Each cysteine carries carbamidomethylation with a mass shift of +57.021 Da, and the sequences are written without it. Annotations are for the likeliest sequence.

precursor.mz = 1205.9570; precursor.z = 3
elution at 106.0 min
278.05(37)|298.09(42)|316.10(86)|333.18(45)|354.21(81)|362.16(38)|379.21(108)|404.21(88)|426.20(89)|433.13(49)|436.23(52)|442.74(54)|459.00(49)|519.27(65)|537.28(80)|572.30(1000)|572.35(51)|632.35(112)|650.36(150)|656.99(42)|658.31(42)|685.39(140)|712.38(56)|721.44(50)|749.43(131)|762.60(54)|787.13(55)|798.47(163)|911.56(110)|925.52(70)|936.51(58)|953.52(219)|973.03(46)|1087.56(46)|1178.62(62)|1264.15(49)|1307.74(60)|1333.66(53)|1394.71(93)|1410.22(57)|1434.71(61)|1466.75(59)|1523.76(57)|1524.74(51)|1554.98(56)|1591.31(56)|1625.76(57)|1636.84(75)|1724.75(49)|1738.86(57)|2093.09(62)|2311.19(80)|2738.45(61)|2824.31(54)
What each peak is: 333.18 is y3 +GEK, 404.21 is y4 +A, 572.30 is y6 +PA, 685.39 is y7 +I, 798.47 is y8 +L, 911.56 is y9 +I, 1394.71 is y13, 1523.76 is y14 +E, 1636.84 is y15 +L, 379.21 is b3 +LQH, 436.23 is b4 +G, 537.28 is b5 +T, 650.36 is b6 +I, 749.43 is b7 +V, 953.52 is b9 +GF, 1178.62 is b12 +PGA, 519.27 is b5-H2O, 632.35 is b6-H2O, 721.44 is a7, 925.52 is a9, 298.09 is int CH, 354.21 is int PGAK, 426.20 is int PAAGE
Putative peptide: LQHGTIVGFPGAKPYEGNILEADCHILIPAAGEK
Estimated probability: 90%
Modified residues: only the fixed ones
Molecular formula: C163H255N43O48S
Calculated monoisotopic mass: 3614.8555 Da
Mass error: -1.8 ppm
Share of listed intensity explained: 65%
Bond coverage: 16 of 33
Precursor neutral mass: 3614.849 Da
Residues whose order the peaks leave open: L1-H3, G8-F9, P10-A12, K13-I19, A22-H25, P29-A30, G32-K34

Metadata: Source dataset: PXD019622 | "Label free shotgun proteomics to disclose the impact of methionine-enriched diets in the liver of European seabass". Taxonomy: Dicentrarchus labrax. The proteins had been digested by trypsin. Spectra were acquired on Q Exactive.